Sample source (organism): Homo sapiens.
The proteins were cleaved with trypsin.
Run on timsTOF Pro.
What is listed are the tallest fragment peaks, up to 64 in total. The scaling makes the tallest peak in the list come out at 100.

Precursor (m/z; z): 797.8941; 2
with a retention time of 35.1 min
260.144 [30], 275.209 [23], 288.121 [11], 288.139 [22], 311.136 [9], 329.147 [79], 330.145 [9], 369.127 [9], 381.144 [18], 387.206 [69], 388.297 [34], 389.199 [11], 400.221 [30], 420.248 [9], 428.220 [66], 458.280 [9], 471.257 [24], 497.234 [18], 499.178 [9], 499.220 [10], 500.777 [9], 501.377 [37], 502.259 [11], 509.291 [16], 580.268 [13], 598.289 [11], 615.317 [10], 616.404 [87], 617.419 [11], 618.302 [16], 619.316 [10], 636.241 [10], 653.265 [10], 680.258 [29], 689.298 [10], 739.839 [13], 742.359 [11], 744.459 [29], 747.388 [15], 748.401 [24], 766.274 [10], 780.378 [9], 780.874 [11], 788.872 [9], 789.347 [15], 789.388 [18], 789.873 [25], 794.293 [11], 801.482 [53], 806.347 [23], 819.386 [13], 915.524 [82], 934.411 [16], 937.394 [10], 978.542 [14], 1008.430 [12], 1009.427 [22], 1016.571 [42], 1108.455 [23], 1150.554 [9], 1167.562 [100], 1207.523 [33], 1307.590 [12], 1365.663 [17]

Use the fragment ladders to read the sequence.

Precursor neutral mass is 1593.774 Da (m/z 797.8941, charge state 2+).

Beginning at water plus a proton (19.018), read the y ions from the C-terminus:
y2 275.209: +256.191 = perhaps K + K
y3 388.297: +113.088 = L/I
y4 501.377: +113.080 = L/I
y5 616.404: +115.027 = D
y6 744.459: +128.055 = Q
y7 801.482: +57.023 = G
y8 915.524: +114.042 = N
y9 1016.571: +101.047 = T
y10 1167.562: +150.991 = C(+47.98)
Interval from the last y ion to the full peptide (MH+): 427.22 = a gap that this step does not resolve

b ions, from the N-terminus, starting at a proton (1.007):
b 329.147: +328.140 = a gap that this step does not resolve
b 428.220: +99.073 = V
b 680.258: +252.038 = a gap that this step does not resolve
b 794.293: +114.035 = N

Result: <gap 328.140>VC(+47.98)TNGQDLL<gap 256.191>, incomplete where a mass is shown. Leu and Ile weigh the same, so both are written L.

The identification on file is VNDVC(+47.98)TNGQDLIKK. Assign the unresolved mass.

Gap 328.140 -> VND (328.138)
Gap 256.191 -> KK (256.190)
The whole peptide comes to 1593.767 Da, against 1593.774 measured.

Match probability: 0.90
Matched peaks:
275.209: y2
311.136: b3-18
329.147: b3
388.297: y3
400.221: a4
428.220: b4
501.377: y4
616.404: y5
680.258: b6
739.839: y13-17^2
744.459: y6
788.872: prec-18^2
789.388: prec-17^2
794.293: b7
801.482: y7
915.524: y8
1016.571: y9
1150.554: y10-17
1167.562: y10